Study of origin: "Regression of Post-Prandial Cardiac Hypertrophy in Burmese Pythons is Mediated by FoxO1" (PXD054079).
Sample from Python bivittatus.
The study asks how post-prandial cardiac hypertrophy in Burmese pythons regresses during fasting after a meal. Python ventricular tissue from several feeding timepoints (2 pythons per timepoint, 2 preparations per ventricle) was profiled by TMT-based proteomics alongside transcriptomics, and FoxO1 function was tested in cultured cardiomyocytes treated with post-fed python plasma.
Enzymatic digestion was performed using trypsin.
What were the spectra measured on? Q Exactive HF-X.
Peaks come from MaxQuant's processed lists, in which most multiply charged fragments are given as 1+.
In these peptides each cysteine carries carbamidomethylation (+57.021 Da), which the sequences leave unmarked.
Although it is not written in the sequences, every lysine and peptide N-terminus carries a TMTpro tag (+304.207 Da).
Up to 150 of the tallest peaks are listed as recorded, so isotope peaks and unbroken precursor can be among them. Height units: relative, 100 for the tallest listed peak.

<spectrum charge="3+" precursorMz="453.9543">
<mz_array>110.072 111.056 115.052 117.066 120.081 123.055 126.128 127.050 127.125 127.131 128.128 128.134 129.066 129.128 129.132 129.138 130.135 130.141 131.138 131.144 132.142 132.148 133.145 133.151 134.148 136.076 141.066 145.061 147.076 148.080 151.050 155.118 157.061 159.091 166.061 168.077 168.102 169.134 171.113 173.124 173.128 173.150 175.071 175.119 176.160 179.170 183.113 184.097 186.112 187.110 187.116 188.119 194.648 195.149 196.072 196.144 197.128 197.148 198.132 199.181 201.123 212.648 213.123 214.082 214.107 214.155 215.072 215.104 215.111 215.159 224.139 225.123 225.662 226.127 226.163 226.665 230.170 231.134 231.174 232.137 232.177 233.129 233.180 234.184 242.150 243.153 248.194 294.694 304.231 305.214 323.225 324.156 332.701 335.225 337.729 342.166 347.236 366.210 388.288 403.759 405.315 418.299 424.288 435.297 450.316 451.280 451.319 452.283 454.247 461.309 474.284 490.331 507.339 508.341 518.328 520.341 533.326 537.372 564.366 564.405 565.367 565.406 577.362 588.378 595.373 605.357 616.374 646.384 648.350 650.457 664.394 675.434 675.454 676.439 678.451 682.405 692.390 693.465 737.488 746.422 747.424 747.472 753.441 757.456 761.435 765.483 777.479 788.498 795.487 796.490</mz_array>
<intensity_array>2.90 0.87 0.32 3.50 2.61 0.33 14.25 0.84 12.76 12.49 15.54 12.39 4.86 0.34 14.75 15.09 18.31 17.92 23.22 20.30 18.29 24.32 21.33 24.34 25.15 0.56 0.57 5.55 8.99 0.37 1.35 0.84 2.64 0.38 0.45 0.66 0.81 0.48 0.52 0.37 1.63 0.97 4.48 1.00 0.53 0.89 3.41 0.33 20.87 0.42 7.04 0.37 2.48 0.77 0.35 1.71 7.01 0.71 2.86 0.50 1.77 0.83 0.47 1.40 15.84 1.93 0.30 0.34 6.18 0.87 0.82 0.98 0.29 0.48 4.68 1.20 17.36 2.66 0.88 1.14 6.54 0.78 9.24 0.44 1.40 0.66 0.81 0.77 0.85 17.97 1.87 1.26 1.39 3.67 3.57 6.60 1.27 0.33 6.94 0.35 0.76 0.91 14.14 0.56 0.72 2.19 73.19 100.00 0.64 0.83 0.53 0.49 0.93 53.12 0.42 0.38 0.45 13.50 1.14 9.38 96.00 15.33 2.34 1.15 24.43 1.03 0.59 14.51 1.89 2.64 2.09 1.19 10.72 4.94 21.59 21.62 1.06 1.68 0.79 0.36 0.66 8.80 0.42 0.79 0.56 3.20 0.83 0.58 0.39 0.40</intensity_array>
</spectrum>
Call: FILSSGK
Confidence: 0.90
Not ruled out: FLLSSGK, probability 0.10
The sequence fits with Ile and with Leu.
PTMs: only the fixed ones
Calculated mass: 1358.8419 Da
Mass error: -0.6 ppm
Bond coverage: 6 of 6
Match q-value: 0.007
Measured neutral mass: 1358.841 Da
Order not shown by the fragments: none
Explained peaks, taking the likeliest candidate: internal SG-CO 117.066; F immonium 120.081; tag reporter 126.128; internal SG-H2O 127.050; tag reporter 127.125; tag reporter 127.131; tag reporter 128.128; tag reporter 128.134; tag reporter 129.128; tag reporter 129.132; tag reporter 129.138; tag reporter 130.135; tag reporter 130.141; tag reporter 131.138; tag reporter 131.144; tag reporter 132.142; tag reporter 132.148; tag reporter 133.145; tag reporter 133.151; tag reporter 134.148; internal SG 145.061; internal SS-CO 147.076; internal SS-CO 13C 148.080; internal SS-H2O 157.061; internal LS-CO 173.128; internal SS 175.071; internal LS-H2O 183.113; internal LS 201.123; y1++ 226.163; y1++ 13C 226.665; whole tag 305.214; y4-H2O++ 332.701; a1 424.288; y1 451.319; b1 452.283; y2-H2O 490.331; y2 508.341; a2 537.372; b2 565.367; y3-H2O 577.362; y3 595.373; a3 650.457; y4-H2O 664.394; b3 678.451; y4 682.405; a4 737.488; b4-H2O 747.472; b4 765.483; y5-H2O 777.479; y5 795.487; y5 13C 796.490